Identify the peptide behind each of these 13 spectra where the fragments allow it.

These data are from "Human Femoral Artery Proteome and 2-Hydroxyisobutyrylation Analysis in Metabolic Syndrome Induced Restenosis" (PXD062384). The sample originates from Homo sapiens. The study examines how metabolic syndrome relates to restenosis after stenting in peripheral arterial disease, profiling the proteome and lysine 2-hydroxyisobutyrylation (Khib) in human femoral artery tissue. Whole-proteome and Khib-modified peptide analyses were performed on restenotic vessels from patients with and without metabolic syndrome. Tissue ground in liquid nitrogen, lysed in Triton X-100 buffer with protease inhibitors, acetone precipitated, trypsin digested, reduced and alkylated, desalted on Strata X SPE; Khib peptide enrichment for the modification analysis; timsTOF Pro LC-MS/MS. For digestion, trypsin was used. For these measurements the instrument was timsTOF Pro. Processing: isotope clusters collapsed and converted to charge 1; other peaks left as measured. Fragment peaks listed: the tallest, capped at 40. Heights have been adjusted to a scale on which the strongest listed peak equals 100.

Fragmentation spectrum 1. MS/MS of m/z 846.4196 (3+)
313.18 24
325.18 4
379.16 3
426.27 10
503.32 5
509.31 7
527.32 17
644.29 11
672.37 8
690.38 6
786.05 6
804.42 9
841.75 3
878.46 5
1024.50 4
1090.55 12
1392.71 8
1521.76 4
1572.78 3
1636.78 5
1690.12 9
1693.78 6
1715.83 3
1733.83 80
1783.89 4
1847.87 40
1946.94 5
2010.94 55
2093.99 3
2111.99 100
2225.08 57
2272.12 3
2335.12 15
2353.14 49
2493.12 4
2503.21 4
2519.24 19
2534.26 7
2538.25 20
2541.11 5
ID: AIQLTYNPDESSKPN(deam)M(ox)IDAATLK
How sure: probable, 95%
Other contenders: n/a
Ions assigned: y19+ = 2111.99 | y16+ = 1733.83 | y20+ = 2225.08 | y18+ = 2010.94 | y21+ = 2353.14 | y17+ = 1847.87 | b3+ = 313.18 | b5+ = 527.32 | y21-H2O+ = 2335.12 | y10+ = 1090.55 | internal PDESSK = 644.29 | b4+ = 426.27 | b7+ = 804.42 | b6-H2O+ = 672.37 | y13+ = 1392.71 | b5-H2O+ = 509.31 | b6+ = 690.38 | y8+ = 878.46 | y5+ = 503.32 | y15+ = 1636.78 | y18-CH4SO+ = 1946.94 | y14+ = 1521.76 | y15-CH4SO+ = 1572.78 | internal TYN = 379.16 | y19-H2O+ = 2093.99 | y16-H2O+ = 1715.83

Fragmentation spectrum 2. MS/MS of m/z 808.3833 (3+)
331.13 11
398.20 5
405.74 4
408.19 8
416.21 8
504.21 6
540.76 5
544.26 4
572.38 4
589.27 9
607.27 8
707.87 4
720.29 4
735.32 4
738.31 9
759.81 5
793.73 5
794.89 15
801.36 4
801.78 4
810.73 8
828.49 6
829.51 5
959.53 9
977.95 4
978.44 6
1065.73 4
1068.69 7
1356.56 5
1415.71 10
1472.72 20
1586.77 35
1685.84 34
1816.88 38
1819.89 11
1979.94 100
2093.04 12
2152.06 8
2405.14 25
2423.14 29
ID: GSEGLYMVN(deam)GPPHFTESTVFPR
How sure: uncertain, 40%
Other contenders: n/a
Ions assigned: y17+ = 1979.94 | y16+ = 1816.88 | y14+ = 1586.77 | y15+ = 1685.84 | parent+ = 2423.14 | y18+ = 2093.04 | b4+ = 331.13 | b7+ = 738.31 | b6-H2O+ = 589.27 | b6+ = 607.27 | b14-H2O++ = 735.32 | y12++ = 707.87

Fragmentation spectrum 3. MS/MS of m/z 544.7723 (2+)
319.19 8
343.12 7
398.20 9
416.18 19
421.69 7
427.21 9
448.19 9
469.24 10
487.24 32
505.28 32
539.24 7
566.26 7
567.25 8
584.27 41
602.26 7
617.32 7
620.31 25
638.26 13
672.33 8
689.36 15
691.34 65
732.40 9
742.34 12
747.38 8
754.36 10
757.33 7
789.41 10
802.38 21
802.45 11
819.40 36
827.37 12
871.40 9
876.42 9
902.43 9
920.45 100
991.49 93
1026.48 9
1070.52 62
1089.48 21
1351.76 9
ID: PATQADWTAK
How sure: secure, 99%
Other contenders: n/a
Ions assigned: y8+ = 920.45 | y9+ = 991.49 | y6+ = 691.34 | b6+ = 584.27 | y7+ = 819.40 | y4+ = 505.28 | y9-H2O++ = 487.24 | y5+ = 620.31 | y7-NH3+ = 802.38 | internal TQAD = 416.18 | b5+ = 469.24 | b4+ = 398.20 | y8-H2O+ = 902.43 | b8+ = 871.40 | y3+ = 319.19 | b6-NH3+ = 567.25 | b6-H2O+ = 566.26

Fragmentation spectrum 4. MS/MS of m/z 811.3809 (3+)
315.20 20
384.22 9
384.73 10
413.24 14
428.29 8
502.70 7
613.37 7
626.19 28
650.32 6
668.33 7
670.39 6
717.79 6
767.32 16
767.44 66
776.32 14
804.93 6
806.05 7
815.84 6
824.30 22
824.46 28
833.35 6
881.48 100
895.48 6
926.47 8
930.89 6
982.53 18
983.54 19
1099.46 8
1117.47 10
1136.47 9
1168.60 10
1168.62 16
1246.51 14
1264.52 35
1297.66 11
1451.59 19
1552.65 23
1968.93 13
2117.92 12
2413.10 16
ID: C(cys)SATGSPTPTLEWTGGPGGQLPAK
How sure: favoured, 80%
Other contenders: n/a
Ions assigned: y10+ = 881.48 | y8+ = 767.44 | b12+ = 1264.52 | y9+ = 824.46 | b6+ = 626.19 | b8+ = 824.30 | y3+ = 315.20 | y11+ isotope = 983.54 | y11+ = 982.53 | y12+ = 1168.62 | b12-H2O+ = 1246.51 | b21+ = 2117.92 | y13+ = 1297.66 | b11-H2O+ = 1117.47 | y8++ = 384.22 | y4+ = 428.29 | y6+ = 613.37 | y16++ = 804.93 | y7+ = 670.39

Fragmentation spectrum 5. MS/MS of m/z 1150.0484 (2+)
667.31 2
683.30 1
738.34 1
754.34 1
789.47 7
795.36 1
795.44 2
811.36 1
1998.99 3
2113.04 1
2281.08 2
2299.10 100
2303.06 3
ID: GEGGPP(ox)GVAGP(ox)P(ox)GGSGPAGPP(ox)GPQGVK
How sure: outside chance, 10%
Other contenders: GEGGP(ox)P(ox)GVAGPP(ox)GGSGPAGPP(ox)GPQGVK (outside chance, 10%); GEGGPP(ox)GVAGPP(ox)GGSGP(ox)AGPP(ox)GPQGVK (outside chance, 10%)
Same sequence; the site is what is uncertain.
Ions assigned, assuming the first: parent+ = 2299.10 | y23+ = 1998.99 | y8+ = 795.44 | b8+ = 667.31 | b10+ = 795.36 | b9+ = 738.34 | y25+ = 2113.04

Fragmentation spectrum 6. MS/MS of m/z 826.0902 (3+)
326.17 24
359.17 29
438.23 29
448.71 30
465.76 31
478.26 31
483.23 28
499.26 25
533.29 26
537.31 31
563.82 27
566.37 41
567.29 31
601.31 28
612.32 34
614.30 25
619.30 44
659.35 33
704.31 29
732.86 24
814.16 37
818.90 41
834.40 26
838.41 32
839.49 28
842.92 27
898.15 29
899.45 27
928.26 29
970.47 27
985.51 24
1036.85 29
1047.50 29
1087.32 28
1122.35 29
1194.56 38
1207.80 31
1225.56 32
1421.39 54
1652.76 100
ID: LFHTN(deam)FYDTVGTIQLINDHVK
How sure: outside chance, 30%
Other contenders: n/a
Ions assigned: y5+ = 612.32 | b18++ = 1047.50 | b4+ = 499.26 | b5+ = 614.30

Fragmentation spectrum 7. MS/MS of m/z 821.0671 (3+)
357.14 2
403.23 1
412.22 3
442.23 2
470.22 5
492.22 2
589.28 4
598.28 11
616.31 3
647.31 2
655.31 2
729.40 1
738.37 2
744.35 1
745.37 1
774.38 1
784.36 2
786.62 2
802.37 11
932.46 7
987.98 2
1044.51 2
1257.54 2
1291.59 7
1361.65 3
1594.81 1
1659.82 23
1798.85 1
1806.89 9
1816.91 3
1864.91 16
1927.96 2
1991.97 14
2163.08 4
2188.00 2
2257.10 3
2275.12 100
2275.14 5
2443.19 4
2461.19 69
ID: GEP(ox)GLQGFP(ox)GKP(ox)GFLGEVGPP(ox)GM(ox)R
How sure: outside chance, 35%
Other contenders: n/a
Ions assigned: y22+ = 2275.12 | parent+ = 2461.19 | y16+ = 1659.82 | y19+ = 1991.97 | b8+ = 802.37 | b6+ = 598.28 | y17+ = 1806.89 | y18++ = 932.46 | b5+ = 470.22 | y5+ = 589.28 | y13+ = 1361.65 | internal P(ox)GLQGF = 616.31 | y22-H2O+ = 2257.10 | internal P(ox)GLQ = 412.22 | y19-NH3++ = 987.98 | y10+ = 1044.51 | y4+ = 492.22 | b8-H2O+ = 784.36 | y19-CH4SO+ = 1927.96 | b7+ = 655.31 | b4+ = 357.14 | b18-NH3+ = 1798.85 | y7+ = 745.37 | a8+ = 774.38

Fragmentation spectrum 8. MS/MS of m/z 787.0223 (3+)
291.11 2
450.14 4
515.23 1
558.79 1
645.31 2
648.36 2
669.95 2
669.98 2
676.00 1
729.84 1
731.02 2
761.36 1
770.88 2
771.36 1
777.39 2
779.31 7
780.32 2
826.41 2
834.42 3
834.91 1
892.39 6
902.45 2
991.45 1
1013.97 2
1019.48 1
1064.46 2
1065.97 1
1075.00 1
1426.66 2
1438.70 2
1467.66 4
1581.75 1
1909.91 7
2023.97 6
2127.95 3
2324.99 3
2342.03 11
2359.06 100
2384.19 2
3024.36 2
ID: C(cys)LNNQQLHFLHIGSC(cam)QDGR
How sure: probable, 85%
Other contenders: n/a
Ions assigned: parent+ = 2359.06 | y7+ = 779.31 | y16+ = 1909.91 | y17+ = 2023.97 | y8+ = 892.39 | b11+ = 1467.66 | b3+ = 450.14 | b17+ = 2127.95 | y14++ = 834.42 | y12+ = 1426.66 | y11++ = 645.31 | b17++ = 1064.46 | y9++ = 515.23 | y13-H2O++ = 761.36

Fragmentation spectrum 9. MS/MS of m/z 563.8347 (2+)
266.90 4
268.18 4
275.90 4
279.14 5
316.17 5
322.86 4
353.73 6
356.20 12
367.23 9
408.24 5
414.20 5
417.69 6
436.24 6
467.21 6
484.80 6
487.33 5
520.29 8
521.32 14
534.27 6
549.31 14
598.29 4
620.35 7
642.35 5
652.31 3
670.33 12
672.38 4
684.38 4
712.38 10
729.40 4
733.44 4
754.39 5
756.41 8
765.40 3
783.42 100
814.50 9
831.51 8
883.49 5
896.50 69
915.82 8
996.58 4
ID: GLQHLYALVL
How sure: probable, 95%
Other contenders: n/a
Ions assigned: b7+ = 783.42 | b8+ = 896.50 | b5+ = 549.31 | b6+ = 712.38 | b4+ = 436.24 | a4+ = 408.24 | b7-H2O+ = 765.40

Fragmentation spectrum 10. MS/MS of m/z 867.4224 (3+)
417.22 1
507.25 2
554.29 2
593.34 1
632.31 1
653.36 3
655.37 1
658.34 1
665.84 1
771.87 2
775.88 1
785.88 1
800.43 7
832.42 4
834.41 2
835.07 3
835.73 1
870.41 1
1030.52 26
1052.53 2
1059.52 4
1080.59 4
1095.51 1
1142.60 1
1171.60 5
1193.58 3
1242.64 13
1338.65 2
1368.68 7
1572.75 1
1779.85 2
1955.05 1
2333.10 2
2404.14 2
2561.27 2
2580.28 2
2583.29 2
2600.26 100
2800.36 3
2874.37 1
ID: no peptide assigned

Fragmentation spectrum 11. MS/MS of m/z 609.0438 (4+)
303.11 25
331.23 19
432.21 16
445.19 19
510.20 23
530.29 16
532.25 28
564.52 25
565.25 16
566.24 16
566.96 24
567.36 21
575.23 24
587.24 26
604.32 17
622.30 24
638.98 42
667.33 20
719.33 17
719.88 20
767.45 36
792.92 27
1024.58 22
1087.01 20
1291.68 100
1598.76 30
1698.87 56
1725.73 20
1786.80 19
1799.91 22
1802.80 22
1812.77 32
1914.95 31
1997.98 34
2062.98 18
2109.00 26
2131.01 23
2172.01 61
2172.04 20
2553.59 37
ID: SGVQM(ox)N(deam)TNFFHESGLEAHVALK
How sure: uncertain, 40%
Other contenders: SGVQM(ox)NTN(deam)FFHESGLEAHVALK (outside chance, 30%); SGVQ(deam)M(ox)NTNFFHESGLEAHVALK (outside chance, 10%)
Same sequence; the site is what is uncertain.
Ions assigned, assuming the first: y19-H2O+ = 2172.01 | y15+ = 1698.87 | y17+++ = 638.98 | y7+ = 767.45 | y18-CH4SO+ = 1997.98 | y17+ = 1914.95 | y14++ = 792.92 | y15+++ = 566.96 | b17-CH4SO+ = 1802.80 | y10+ = 1024.58 | y16+ = 1799.91 | y5+ = 567.36 | y19-NH3++ = 1087.01 | y3+ = 331.23

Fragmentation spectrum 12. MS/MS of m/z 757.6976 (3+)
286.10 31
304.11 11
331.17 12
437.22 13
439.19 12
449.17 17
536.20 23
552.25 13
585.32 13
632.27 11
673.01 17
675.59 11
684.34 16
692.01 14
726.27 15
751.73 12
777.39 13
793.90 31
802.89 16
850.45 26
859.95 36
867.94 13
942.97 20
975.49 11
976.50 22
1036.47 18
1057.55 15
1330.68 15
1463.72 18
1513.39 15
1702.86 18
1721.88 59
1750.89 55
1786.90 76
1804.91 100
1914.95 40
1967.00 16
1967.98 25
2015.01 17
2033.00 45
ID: unknown

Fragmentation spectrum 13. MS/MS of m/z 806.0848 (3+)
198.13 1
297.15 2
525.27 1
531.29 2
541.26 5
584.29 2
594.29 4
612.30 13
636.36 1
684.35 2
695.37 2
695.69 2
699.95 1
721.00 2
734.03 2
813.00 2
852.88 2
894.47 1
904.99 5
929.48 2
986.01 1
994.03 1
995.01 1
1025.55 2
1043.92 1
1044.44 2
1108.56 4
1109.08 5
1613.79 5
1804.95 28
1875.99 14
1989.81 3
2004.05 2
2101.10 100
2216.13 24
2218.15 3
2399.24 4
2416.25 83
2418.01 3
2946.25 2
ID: SLDPQAPVDSHGLRPALHYQSK
How sure: probable, 90%
Other contenders: n/a
Ions assigned: y19+ = 2101.10 | parent+ = 2416.25 | y16+ = 1804.95 | y20+ = 2216.13 | y17+ = 1875.99 | b6+ = 612.30 | b5+ = 541.26 | y20++ = 1108.56 | b6-H2O+ = 594.29 | y12-NH3++ = 695.37 | y18+ = 2004.05 | y16-NH3++ = 894.47 | y4+ = 525.27